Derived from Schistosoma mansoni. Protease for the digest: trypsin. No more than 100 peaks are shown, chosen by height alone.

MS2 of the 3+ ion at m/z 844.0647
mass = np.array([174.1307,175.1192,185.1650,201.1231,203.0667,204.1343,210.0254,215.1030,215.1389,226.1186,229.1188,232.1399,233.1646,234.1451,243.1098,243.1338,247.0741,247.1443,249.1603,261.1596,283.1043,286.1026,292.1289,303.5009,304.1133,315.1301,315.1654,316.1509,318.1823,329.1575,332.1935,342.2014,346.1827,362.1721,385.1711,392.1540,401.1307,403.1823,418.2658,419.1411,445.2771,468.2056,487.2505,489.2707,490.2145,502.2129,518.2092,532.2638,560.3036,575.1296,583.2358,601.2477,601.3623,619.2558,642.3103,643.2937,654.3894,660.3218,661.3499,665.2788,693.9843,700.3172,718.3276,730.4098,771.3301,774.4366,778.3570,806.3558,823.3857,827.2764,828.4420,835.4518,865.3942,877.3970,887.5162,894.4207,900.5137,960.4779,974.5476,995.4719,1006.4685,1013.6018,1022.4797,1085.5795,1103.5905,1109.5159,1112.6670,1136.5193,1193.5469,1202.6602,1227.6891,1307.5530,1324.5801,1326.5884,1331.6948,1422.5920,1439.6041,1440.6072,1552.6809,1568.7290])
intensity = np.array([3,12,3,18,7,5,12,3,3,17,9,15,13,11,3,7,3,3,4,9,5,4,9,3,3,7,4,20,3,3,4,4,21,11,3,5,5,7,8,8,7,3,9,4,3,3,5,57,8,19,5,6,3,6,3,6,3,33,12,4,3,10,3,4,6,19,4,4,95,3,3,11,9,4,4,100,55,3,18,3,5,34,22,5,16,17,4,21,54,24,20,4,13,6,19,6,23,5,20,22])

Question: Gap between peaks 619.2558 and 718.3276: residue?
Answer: The difference is 99.0718, which corresponds to valine (V), residue mass 99.0684.

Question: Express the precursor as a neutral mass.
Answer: 2529.172 Da, obtained as 3 × (m/z − 1.00728).

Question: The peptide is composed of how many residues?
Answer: 22 amino acid residues.

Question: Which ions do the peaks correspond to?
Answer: y1+ (175.1192), y2+ (232.1399), y3+ (346.1827), y4+ (532.2638), y5+ (660.3218), y6+ (823.3857), y7+ (894.4207), y8+ (1022.4797), y9+ (1136.5193), y10+ (1193.5469), y11+ (1324.5801), y12+ (1439.6041), y13+ (1552.6809), b2+ (201.1231), b3+ (316.1509), b4+ (403.1823), b6+ (619.2558), b7+ (718.3276), b8+ (865.3942), y3-NH3+ (329.1575), y5-NH3+ (643.2937), y6-NH3+ (806.3558), y7-NH3+ (877.3970), y11-NH3+ (1307.5530), y12-NH3+ (1422.5920), b4-H2O+ (385.1711), b6-H2O+ (601.2477), b7-H2O+ (700.3172), b9-H2O+ (960.4779), internal DS (203.0667), internal DV (215.1030), internal LD (229.1188), internal FI-CO (233.1646), internal NQ (243.1098), internal DM (247.0741), internal VF (247.1443), internal FI (261.1596), internal DST-H2O (286.1026), internal YQ (292.1289), internal DST (304.1133), internal ILD (342.2014), internal DVF (362.1721), internal DSTD (419.1411), internal FILD (489.2707), y12+ isotope (1440.6072)

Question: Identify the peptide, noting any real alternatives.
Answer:
1) SLDSTDVFILDMGNQAYQWNGR: 99%
Probable co-eluting peptide: GSVLEVESLLTDLQGK, 2+, precursor 844.46. Ions: y2+ (204.1343), y3+ (332.1935), y4+ (445.2771), y5+ (560.3036), y6+ (661.3499), y7+ (774.4366), y8+ (887.5162), y9+ (974.5476), y10+ (1103.5905), y11+ (1202.6602)